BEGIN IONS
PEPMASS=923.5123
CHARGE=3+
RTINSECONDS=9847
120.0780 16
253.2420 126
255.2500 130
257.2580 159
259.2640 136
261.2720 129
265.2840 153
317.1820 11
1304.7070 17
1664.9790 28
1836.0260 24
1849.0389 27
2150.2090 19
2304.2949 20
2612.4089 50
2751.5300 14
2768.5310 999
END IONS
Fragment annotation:
2768.53,precursor
1664.98,y11
1836.03,b10
2304.29,y17
Peptide: [TMTpro]-C[Carbamidomethyl]PTVNLDK[TMTpro]LWTLVSEQTR
Posterior probability: 0.60
Neutral mass: 2767.515 Da

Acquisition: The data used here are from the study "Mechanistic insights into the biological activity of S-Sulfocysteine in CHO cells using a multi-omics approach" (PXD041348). The origin of the sample is Cricetulus griseus. The sample: run type: fraction series; strain: CHO-K1 GS; material: cells; extract: tryptic peptides, high pH reversed-phase fraction; fraction: fraction 4. Peptides were produced with trypsin as the protease. The mass spectrometer used for acquisition was timsTOF Pro.